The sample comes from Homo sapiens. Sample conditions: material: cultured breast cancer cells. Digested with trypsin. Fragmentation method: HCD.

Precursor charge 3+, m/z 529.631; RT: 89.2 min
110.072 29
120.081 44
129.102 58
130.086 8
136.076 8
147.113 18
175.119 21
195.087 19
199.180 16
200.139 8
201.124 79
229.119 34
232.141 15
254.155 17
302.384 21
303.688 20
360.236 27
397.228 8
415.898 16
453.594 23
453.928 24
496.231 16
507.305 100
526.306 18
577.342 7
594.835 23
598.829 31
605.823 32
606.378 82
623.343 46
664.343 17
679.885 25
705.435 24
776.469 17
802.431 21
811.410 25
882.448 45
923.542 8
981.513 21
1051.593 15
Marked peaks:
  175.12 y1+ +R
  232.14 y2+ +G
  360.24 y3+ +K
  507.31 y4+ +F
  254.16 y4++
  606.38 y5+ +V
  303.69 y5++
  705.44 y6+ +V
  776.47 y7+ +A
  923.54 y8+ +F
  1051.59 y10+ +GA
  526.31 y10++
  594.84 y11++ +H
  623.34 y12++ +G
  415.90 y12+++
  679.89 y13++ +I
  453.59 y13+++
  229.12 b2+ +DL
  664.34 b7+
  811.41 b8+ +F
  882.45 b9+ +A
  981.51 b10+ +V
  201.12 a2+
  195.09 int(GH)
  110.07 imm. H
  120.08 imm. F
  453.93 y13+++ isotope
Sequences that fit:
  DLIGHGAFAVVFKGR 0.99
Elemental formula: C74H115N21O18; Calculated monoisotopic mass: 1585.8729 Da; Share of listed intensity explained: 77%; Protein: Serine/threonine-protein kinase ULK1 (ULK1, O75385); Taxon: Homo sapiens; Measured neutral mass: 1585.871 Da